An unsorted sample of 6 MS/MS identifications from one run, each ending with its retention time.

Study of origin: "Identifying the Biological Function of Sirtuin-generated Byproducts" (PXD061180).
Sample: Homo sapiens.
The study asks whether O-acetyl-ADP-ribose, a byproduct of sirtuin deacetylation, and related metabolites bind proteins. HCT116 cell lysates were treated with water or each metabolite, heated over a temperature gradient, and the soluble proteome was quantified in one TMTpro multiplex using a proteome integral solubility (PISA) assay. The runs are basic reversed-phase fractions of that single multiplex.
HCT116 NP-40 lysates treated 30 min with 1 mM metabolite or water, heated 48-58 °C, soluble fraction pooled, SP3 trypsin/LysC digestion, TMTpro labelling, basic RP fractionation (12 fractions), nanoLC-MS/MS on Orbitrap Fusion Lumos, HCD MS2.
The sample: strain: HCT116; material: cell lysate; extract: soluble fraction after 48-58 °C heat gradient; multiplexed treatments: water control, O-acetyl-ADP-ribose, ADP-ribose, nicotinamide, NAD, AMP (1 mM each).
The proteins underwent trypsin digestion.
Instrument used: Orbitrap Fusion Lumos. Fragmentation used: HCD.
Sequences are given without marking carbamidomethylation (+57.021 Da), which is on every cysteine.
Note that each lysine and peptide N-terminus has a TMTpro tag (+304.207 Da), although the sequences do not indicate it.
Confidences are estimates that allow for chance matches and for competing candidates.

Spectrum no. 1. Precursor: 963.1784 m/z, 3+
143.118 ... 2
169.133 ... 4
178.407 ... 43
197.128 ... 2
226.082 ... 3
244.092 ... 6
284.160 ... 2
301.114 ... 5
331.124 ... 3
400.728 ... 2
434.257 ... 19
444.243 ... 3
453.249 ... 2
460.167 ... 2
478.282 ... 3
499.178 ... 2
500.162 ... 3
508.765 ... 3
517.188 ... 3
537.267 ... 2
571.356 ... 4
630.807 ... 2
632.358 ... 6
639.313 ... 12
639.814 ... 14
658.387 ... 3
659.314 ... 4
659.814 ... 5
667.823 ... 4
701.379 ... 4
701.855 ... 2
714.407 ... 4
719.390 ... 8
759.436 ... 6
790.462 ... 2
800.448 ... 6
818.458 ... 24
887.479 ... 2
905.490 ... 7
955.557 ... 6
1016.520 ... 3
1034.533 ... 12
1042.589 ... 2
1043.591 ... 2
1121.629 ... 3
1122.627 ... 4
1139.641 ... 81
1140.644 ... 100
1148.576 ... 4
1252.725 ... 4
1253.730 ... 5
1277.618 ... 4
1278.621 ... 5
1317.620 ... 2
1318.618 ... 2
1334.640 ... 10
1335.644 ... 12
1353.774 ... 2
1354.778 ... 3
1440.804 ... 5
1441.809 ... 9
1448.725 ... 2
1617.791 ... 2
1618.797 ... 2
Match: EPTSVSENEGISTIPSPVTSPVLSR 99%
Explained peaks: internal PV-CO (169.133), internal PV (197.128), internal EN-H2O (226.082), internal EN (244.092), internal SPV (284.160), internal NEG (301.114), internal SEN (331.124), b1+ (434.257), internal SENE (460.167), y9++ (478.282), y5+ (571.356), b3+ (632.358), y6+ (658.387), b4-H2O+ (701.379), b4+ (719.390), y7+ (759.436), a5+ (790.462), b5-H2O+ (800.448), b5+ (818.458), b6-H2O+ (887.479), b6+ (905.490), y9+ (955.557), b7-H2O+ (1016.520), b7+ (1034.533), y10+ (1042.589), y10+ M+1 (1043.591), y11-H2O+ (1121.629), y11-H2O+ M+1 (1122.627), y11+ (1139.641), y11+ M+1 (1140.644), b8+ (1148.576), y12+ (1252.725), y12+ M+1 (1253.730), b9+ (1277.618), b9+ M+1 (1278.621), b10-NH3+ (1317.620), b10-NH3+ M+1 (1318.618), b10+ (1334.640), b10+ M+1 (1335.644), y13+ (1353.774), y13+ M+1 (1354.778), y14+ (1440.804), b13-H2O+ (1617.791), b13-H2O+ M+1 (1618.797)
Eluted at 65.3 min

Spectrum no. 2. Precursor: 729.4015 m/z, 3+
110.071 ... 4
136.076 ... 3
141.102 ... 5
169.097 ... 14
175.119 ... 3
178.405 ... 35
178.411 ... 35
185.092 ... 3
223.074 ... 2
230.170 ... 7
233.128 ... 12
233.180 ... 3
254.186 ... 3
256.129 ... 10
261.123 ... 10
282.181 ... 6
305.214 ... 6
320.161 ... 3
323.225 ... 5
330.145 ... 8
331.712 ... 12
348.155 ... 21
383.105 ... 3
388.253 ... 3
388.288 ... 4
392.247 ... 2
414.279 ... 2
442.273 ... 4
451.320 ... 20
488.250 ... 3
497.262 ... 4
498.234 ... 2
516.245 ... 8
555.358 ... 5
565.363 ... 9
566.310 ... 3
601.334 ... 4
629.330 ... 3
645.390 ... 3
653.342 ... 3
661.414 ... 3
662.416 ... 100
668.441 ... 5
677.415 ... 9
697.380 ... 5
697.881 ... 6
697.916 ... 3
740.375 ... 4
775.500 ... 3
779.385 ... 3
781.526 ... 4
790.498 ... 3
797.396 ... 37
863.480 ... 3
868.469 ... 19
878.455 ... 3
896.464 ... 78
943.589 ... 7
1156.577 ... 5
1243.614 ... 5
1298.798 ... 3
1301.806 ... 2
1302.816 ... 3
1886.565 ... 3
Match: SSSSSGVPYSPAIPNK 99%
Explained peaks: imm. Y (136.076), internal PA-CO (141.102), internal PA (169.097), internal SP (185.092), internal PY-CO (233.128), internal SPA (256.129), internal PY (261.123), internal PAI (282.181), whole tag (305.214), internal PYS-H2O (330.145), y3++ (331.712), internal PYS (348.155), y4++ (388.253), b1+ (392.247), y1+ (451.320), internal PYSPA (516.245), y2+ (565.363), b3+ (566.310), internal PYSPAI (629.330), y3-NH3+ (645.390), b4+ (653.342), y3+ (662.416), b5+ (740.375), y4+ (775.500), b6-H2O+ (779.385), b6+ (797.396), a7+ (868.469), b7-H2O+ (878.455), b7+ (896.464), y6+ (943.589), b9+ (1156.577), b10+ (1243.614)
Eluted at 33.4 min

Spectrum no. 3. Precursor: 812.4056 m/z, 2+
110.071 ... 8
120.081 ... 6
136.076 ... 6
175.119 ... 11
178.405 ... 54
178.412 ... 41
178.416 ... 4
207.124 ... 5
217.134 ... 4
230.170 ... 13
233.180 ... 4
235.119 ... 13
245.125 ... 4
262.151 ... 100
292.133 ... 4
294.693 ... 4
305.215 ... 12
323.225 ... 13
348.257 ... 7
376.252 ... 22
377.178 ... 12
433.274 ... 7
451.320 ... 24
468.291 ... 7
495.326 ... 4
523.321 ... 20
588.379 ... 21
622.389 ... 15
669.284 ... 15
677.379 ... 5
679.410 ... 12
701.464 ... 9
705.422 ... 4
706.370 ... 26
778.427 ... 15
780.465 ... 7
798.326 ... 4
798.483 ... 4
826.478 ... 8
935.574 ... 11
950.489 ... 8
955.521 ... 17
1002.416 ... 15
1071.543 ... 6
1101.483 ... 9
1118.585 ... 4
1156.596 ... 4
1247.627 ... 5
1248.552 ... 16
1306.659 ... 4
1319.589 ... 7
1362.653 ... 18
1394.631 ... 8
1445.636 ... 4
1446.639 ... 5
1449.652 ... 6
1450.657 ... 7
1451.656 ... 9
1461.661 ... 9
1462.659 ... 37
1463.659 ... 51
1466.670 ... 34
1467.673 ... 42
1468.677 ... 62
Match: AFVGFEYEDSR 99%
Explained peaks: imm. F (120.081), imm. Y (136.076), y1+ (175.119), y2-NH3+ (245.125), y2+ (262.151), whole tag (305.215), a1+ (348.257), b1+ (376.252), y3+ (377.178), a2+ (495.326), b2+ (523.321), b3+ (622.389), y5+ (669.284), b4+ (679.410), y6+ (798.326), a5+ (798.483), b5+ (826.478), b6+ (955.521), y8+ (1002.416), y9+ (1101.483), b7+ (1118.585), b8+ (1247.627), y10+ (1248.552), b9+ (1362.653)
Eluted at 41.7 min

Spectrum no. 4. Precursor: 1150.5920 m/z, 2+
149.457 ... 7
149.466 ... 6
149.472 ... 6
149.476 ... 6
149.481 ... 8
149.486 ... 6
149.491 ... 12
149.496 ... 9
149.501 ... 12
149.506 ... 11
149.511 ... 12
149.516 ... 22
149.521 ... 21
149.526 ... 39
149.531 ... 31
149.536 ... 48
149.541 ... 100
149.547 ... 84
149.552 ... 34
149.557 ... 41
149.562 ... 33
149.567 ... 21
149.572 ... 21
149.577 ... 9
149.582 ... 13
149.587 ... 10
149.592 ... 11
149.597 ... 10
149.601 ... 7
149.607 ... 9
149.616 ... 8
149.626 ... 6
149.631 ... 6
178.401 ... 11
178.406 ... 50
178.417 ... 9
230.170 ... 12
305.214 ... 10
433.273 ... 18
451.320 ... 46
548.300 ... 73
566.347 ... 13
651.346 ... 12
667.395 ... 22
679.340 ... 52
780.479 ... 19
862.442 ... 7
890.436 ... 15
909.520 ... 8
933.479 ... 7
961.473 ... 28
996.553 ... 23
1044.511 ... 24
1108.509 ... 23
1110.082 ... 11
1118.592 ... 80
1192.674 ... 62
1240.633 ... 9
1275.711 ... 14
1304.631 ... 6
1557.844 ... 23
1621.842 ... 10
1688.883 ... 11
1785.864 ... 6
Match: QDMPNAM[Oxidation]PVSELTDK 99%
Explained peaks: whole tag (305.214), b1+ (433.273), y1+ (451.320), b2+ (548.300), y2+ (566.347), a3+ (651.346), y3+ (667.395), b3+ (679.340), y4+ (780.479), a5+ (862.442), b5+ (890.436), y5+ (909.520), a6+ (933.479), b6+ (961.473), y6+ (996.553), b7-CH4SO+ (1044.511), b7+ (1108.509), parent-CH4SO++ (1118.592), y8+ (1192.674), b9-CH4SO+ (1240.633), y9-CH4SO+ (1275.711), b9+ (1304.631), y12-CH4SO+ (1557.844), y12+ (1621.842), y13-CH4SO+ (1688.883), b14-CH4SO+ (1785.864)
Eluted at 39.0 min

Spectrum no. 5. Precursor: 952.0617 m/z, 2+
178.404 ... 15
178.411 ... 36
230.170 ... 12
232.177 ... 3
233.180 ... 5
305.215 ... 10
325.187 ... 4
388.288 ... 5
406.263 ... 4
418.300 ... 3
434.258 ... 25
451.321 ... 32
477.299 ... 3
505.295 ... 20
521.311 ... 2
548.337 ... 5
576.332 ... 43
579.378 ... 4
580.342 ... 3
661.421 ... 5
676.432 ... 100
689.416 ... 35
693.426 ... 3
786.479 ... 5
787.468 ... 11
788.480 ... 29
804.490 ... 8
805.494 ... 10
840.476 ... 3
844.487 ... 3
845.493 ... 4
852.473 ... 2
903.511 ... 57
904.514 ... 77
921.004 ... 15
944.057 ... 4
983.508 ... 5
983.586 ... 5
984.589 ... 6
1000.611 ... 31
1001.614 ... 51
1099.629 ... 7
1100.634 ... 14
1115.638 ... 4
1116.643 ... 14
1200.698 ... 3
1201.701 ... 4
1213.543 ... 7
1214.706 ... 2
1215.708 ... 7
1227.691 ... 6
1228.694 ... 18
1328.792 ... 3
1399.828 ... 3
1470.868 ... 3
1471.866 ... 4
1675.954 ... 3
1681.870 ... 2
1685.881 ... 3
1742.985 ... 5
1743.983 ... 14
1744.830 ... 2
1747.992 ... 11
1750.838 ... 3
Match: EAAIVDPVQPQK 99%
Explained peaks: whole tag (305.215), internal PVQ (325.187), a1+ (406.263), b1+ (434.258), y1+ (451.321), a2+ (477.299), b2+ (505.295), a3+ (548.337), b3+ (576.332), y2+ (579.378), a4+ (661.421), y3+ (676.432), b4+ (689.416), y4-H2O+ (786.479), y4-NH3+ (787.468), b5+ (788.480), y4+ (804.490), b6+ (903.511), y6-NH3+ (983.586), y6+ (1000.611), b8+ (1099.629), y7+ (1115.638), y8+ (1214.706), b9+ (1227.691)
Eluted at 36.3 min

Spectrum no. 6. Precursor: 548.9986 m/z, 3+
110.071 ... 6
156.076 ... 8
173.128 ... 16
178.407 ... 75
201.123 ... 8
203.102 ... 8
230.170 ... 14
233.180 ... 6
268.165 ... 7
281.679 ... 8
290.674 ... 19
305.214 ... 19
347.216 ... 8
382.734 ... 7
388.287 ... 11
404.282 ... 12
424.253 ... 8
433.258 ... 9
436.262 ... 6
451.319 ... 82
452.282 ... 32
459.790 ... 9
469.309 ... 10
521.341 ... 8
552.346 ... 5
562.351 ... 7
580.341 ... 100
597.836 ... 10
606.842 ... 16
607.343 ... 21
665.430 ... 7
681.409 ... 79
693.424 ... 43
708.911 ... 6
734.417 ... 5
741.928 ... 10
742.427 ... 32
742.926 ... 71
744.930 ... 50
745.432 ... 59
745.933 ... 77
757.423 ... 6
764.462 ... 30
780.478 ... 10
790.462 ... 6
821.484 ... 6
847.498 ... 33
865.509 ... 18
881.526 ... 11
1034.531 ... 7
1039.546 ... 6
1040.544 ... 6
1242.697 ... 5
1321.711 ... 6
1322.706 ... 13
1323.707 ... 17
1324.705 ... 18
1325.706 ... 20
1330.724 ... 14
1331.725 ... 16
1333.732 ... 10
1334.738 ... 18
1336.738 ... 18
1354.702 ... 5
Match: FQIATVTEK 99%
Explained peaks: y2-H2O++ (281.679), whole tag (305.214), y1+ (451.319), b1+ (452.282), a2+ (552.346), y2-H2O+ (562.351), b2+ (580.341), a3+ (665.430), y3+ (681.409), b3+ (693.424), b4+ (764.462), y4+ (780.478), b5-H2O+ (847.498), b5+ (865.509), y5+ (881.526)
Eluted at 46.9 min